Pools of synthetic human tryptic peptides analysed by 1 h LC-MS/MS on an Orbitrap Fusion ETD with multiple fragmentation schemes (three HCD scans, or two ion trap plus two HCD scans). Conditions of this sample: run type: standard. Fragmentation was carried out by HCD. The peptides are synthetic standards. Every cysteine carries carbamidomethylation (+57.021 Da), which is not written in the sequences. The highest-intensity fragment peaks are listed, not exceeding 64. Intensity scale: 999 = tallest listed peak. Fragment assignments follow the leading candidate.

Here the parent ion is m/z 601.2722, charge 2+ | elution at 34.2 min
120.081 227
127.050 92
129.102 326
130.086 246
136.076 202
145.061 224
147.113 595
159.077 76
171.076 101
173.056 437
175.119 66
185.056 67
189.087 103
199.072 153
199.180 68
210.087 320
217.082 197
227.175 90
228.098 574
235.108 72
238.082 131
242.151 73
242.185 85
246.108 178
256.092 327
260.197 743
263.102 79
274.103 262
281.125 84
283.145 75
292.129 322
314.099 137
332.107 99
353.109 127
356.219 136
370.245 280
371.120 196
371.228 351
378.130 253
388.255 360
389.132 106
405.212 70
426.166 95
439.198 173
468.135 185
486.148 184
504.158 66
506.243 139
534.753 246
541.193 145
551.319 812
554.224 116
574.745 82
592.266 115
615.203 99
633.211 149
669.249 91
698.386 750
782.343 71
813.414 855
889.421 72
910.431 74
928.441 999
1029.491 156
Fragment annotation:
ion	m/z
y1	147.113
y2	260.197
y3	388.255
y4	551.319
y5	698.386
y6	813.414
y7	928.441
y8	1029.491
b2	173.056
b3	274.103
b4	389.132
b5	504.158
y1-H2O	129.102
y1-NH3	130.086
y2-H2O	242.185
y3-H2O	370.245
y3-NH3	371.228
y7-H2O	910.431
y8-H2O^2+	506.243
y9-H2O^2+	534.753
b3-H2O	256.092
b4-H2O	371.120
b5-H2O	486.148
b6-H2O	633.211
a2	145.061
a3	246.108
precursor-H2O^2+	592.266
internal GT	159.077
internal TD-CO	189.087
internal TD-H2O	199.072
internal TD	217.082
internal DF-CO	235.108
internal QL	242.151
internal DF	263.102
internal YQ	292.129
internal TDD-H2O	314.099
internal TDD	332.107
internal DDF	378.130
internal YQL	405.212
internal DFY	426.166
internal FYQ	439.198
internal DDFY	541.193
internal DFYQ	554.224
Imm-F	120.081
Imm-Y	136.076
Rank 1: DGTDDFYQLK
ID confidence: secure
Modified residues: none; Mass error: -0.0 ppm; Share of listed intensity explained: 82%; Backbone bonds with an ion: 8 of 9; Measured neutral mass: 1200.530 Da